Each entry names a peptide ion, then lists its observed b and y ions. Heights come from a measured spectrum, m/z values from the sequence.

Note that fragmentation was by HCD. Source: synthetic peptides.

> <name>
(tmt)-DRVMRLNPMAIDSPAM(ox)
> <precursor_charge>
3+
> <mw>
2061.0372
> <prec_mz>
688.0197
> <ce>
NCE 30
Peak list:
166.053, 99% [y1]
237.090, 23% [y2]
334.143, 69% [y3]
345.197, 10% [b1]
421.175, 15% [y4]
557.821, 4% [b7^2]
671.868, 6% [b9^2]
707.386, 14% [b10^2]
763.928, 14% [b11^2]
821.442, 100% [b12^2]
864.958, 59% [b13^2]
913.484, 6% [b14^2]
949.003, 37% [b15^2]

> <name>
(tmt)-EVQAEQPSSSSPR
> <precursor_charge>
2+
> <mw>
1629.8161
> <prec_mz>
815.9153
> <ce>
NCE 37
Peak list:
175.119, 11% [y1]
272.172, 22% [y2]
359.213, 100% [b1]
446.236, 7% [y4]
458.281, 48% [b2]
533.268, 8% [y5]
586.340, 57% [b3]
620.300, 4% [y6]
657.377, 36% [b4]
717.353, 54% [y7]
786.419, 65% [b5]
845.411, 42% [y8]
914.478, 74% [b6]
974.454, 23% [y9]
1011.531, 1% [b7]
1045.491, 36% [y10]
1098.563, 6% [b8]
1173.549, 37% [y11]
1185.595, 5% [b9]
1272.618, 50% [y12]
1359.659, 6% [b11]

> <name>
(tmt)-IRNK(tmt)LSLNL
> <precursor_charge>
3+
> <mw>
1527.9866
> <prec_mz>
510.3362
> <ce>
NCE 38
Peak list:
132.102, 45% [y1]
246.145, 52% [y2]
250.181, 33% [b2^2]
307.203, 15% [b3^2]
343.254, 21% [b1]
485.832, 12% [b4^2]
542.374, 24% [b5^2]
585.890, 100% [b6^2]
593.877, 15% [y8^2]
613.398, 15% [b3]
642.432, 58% [b7^2]
699.453, 94% [b8^2]

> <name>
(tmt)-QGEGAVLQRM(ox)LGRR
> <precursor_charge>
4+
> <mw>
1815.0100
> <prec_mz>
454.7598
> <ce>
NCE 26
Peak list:
175.119, 31% [y1]
251.166, 1% [y4^2]
324.684, 1% [y5^2]
349.206, 16% [y8^3]
358.229, 22% [b1]
382.229, 37% [y9^3]
388.242, 6% [y3]
402.735, 4% [y6^2]
405.908, 18% [y10^3]
415.250, 60% [b2]
424.915, 76% [y11^3]
466.764, 35% [y7^2]
467.930, 3% [y12^3]
486.937, 6% [y13^3]
501.326, 1% [y4]
523.306, 99% [y8^2]
544.293, 56% [b3]
547.973, 15% [b13^3]
572.840, 50% [y9^2]
584.835, 3% [b9^2]
601.314, 100% [b4]
608.359, 15% [y10^2]
636.870, 32% [y11^2]
658.353, 3% [b10^2]
672.351, 99% [b5]
701.391, 1% [y12^2]
729.902, 7% [y13^2]
771.420, 22% [b6]
884.504, 1% [b7]

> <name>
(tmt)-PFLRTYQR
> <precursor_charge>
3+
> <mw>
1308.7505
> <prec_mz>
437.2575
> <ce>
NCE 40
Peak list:
175.119, 100% [y1]
233.624, 1% [y3^2]
303.178, 21% [y2]
327.223, 8% [b1]
362.198, 2% [y5^2]
372.242, 27% [b4^2]
418.741, 4% [y6^2]
422.766, 8% [b5^2]
466.241, 38% [y3]
474.291, 97% [b2]
492.275, 9% [y7^2]
504.297, 5% [b6^2]
567.289, 58% [y4]
587.375, 22% [b3]
983.542, 1% [y7]

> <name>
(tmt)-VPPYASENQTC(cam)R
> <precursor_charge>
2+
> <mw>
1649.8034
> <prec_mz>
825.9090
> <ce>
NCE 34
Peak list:
175.119, 5% [y1]
329.239, 100% [b1]
335.150, 2% [y2]
426.291, 3% [b2]
436.197, 2% [y3]
564.256, 2% [y4]
613.267, 14% [y10^2]
661.793, 89% [y11^2]
678.299, 8% [y5]
686.407, 1% [b4]
757.445, 2% [b5]
807.341, 2% [y6]
894.373, 6% [y7]
965.411, 7% [y8]
973.519, 1% [b7]
1128.474, 4% [y9]
1225.527, 9% [y10]
1322.579, 53% [y11]

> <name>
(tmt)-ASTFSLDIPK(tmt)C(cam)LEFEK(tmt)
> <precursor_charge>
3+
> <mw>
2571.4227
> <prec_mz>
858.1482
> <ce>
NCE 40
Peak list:
301.207, 28% [b1]
376.276, 31% [y1]
388.239, 20% [b2]
489.287, 23% [b3]
505.318, 12% [y2]
636.355, 19% [b4]
652.387, 21% [y3]
706.405, 4% [y7^2]
723.387, 27% [b5]
754.931, 35% [y8^2]
759.950, 5% [b10^2]
781.429, 13% [y4]
811.473, 18% [y9^2]
836.472, 9% [b6]
839.966, 4% [b11^2]
868.987, 2% [y10^2]
894.513, 10% [y5]
896.508, 3% [b12^2]
925.529, 1% [y11^2]
951.498, 100% [b7]
961.029, 4% [b13^2]
969.045, 1% [y12^2]
1034.563, 2% [b14^2]
1042.579, 1% [y13^2]
1054.544, 13% [y6]
1064.583, 17% [b8]
1099.084, 2% [b15^2]
1136.619, 1% [y15^2]
1411.802, 2% [y7]
1508.855, 11% [y8]
1621.939, 1% [y9]

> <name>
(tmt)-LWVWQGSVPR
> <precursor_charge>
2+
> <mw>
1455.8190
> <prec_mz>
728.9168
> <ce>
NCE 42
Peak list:
175.119, 29% [y1]
272.172, 56% [y2]
343.254, 100% [b1]
371.240, 7% [y3]
458.272, 6% [y4]
515.294, 17% [y5]
529.334, 65% [b2]
628.402, 67% [b3]
643.352, 11% [y6]
814.481, 17% [b4]
829.432, 24% [y7]
928.500, 16% [y8]
942.540, 6% [b5]
999.561, 8% [b6]
1086.593, 8% [b7]
1114.579, 27% [y9]
1282.715, 3% [b9]

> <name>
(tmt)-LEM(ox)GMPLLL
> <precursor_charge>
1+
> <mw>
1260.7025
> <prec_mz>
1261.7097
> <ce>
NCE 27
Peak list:
343.254, 7% [b1]
455.323, 9% [y4]
472.297, 14% [b2]
619.332, 11% [b3]
676.354, 9% [b4]
807.394, 100% [b5]
904.447, 4% [b6]
919.463, 2% [y8]
1017.531, 27% [b7]
1130.615, 44% [b8]

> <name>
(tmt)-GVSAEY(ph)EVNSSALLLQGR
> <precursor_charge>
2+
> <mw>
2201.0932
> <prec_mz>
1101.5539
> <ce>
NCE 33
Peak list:
175.119, 31% [y1]
232.140, 34% [y2]
287.192, 47% [b1]
360.199, 40% [y3]
386.260, 98% [b2]
473.292, 100% [b3]
544.329, 45% [b4]
586.367, 42% [y5]
699.451, 22% [y6]
770.488, 21% [y7]
857.520, 19% [y8]
916.401, 15% [b6]
944.552, 28% [y9]
1045.444, 33% [b7]
1058.595, 39% [y10]
1144.512, 29% [b8]
1157.664, 27% [y11]
1258.555, 19% [b9]
1286.706, 17% [y12]
1503.657, 9% [b12]
1529.736, 18% [y13]
1616.741, 15% [b13]
1658.779, 10% [y14]
1729.816, 29% [y15]
1816.848, 23% [y16]
1842.909, 6% [b15]

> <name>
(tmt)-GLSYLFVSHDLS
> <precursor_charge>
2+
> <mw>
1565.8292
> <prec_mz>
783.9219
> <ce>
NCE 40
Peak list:
110.071, 68% [Imm-H]
287.192, 7% [b1]
400.276, 11% [b2]
471.220, 6% [y4]
487.308, 32% [b3]
558.252, 3% [y5]
617.345, 2% [b9^2]
650.371, 78% [b4]
674.859, 6% [b10^2]
763.455, 100% [b5]
910.524, 65% [b6]
1009.592, 16% [b7]
1096.624, 11% [b8]

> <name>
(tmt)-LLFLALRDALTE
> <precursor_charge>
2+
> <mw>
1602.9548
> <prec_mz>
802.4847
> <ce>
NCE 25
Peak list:
148.060, 6% [y1]
249.108, 47% [y2]
343.254, 98% [b1]
362.192, 6% [y3]
456.338, 70% [b2]
528.860, 20% [b7^2]
586.374, 100% [b8^2]
603.407, 33% [b3]
621.892, 21% [b9^2]
678.434, 69% [b10^2]
704.357, 11% [y6]
716.491, 25% [b4]
728.958, 93% [b11^2]
787.528, 15% [b5]
817.441, 10% [y7]
888.479, 12% [y8]
900.612, 7% [b6]